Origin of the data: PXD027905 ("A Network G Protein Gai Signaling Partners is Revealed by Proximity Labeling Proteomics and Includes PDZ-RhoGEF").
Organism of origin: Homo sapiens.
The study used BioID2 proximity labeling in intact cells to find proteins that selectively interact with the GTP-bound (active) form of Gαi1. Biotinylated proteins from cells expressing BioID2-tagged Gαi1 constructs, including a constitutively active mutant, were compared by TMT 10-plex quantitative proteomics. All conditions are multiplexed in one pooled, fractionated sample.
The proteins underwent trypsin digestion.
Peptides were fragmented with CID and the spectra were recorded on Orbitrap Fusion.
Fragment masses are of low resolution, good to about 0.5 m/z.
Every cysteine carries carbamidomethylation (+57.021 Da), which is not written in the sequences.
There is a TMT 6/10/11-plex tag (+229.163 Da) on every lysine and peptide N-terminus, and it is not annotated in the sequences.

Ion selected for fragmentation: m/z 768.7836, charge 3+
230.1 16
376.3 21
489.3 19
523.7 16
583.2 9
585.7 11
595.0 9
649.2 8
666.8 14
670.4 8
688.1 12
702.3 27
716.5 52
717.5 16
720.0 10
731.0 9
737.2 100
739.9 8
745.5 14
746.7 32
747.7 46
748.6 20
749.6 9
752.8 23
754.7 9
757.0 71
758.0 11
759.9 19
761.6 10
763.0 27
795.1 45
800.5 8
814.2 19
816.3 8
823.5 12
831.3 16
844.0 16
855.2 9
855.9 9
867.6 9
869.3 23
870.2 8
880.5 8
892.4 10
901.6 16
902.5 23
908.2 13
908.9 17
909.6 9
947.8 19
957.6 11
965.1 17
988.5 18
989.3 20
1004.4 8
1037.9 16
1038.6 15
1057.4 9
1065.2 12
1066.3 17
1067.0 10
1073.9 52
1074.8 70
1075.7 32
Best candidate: VSENNETIKDNILK
ID confidence: confident
Mods: only the fixed ones; Theoretical neutral mass: 2303.3305 Da; Error: -0.7 ppm; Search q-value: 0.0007; Organism: Homo sapiens; Observed mass: 2303.329 Da; Residues the ladder does not order: S2-E3, N5-E6, T7-I8, N11-I12
Peak annotations:
230.1 16 ?
376.3 21 y1
489.3 19 y2
523.7 16 ?
583.2 9 ?
585.7 11 ?
595.0 9 y6²⁺
649.2 8 ?
666.8 14 ?
670.4 8 ?
688.1 12 ?
702.3 27 y8²⁺
716.5 52 y4
717.5 16 y4+i
720.0 10 ?
731.0 9 ?
737.2 100 b9²⁺
739.9 8 ?
745.5 14 ?
746.7 32 ?
747.7 46 ?
748.6 20 ?
749.6 9 ?
752.8 23 ?
754.7 9 ?
757.0 71 ?
758.0 11 ?
759.9 19 ?
761.6 10 ?
763.0 27 parent-H2O³⁺
795.1 45 b10²⁺
800.5 8 ?
814.2 19 ?
816.3 8 ?
823.5 12 y10²⁺
831.3 16 y5
844.0 16 ?
855.2 9 ?
855.9 9 ?
867.6 9 ?
869.3 23 ?
870.2 8 ?
880.5 8 y11²⁺
892.4 10 ?
901.6 16 ?
902.5 23 b6
908.2 13 ?
908.9 17 b12²⁺
909.6 9 ?
947.8 19 ?
957.6 11 ?
965.1 17 b13²⁺
988.5 18 y13²⁺
989.3 20 ?
1004.4 8 ?
1037.9 16 ?
1038.6 15 ?
1057.4 9 ?
1065.2 12 ?
1066.3 17 ?
1067.0 10 ?
1073.9 52 ?
1074.8 70 ?
1075.7 32 ?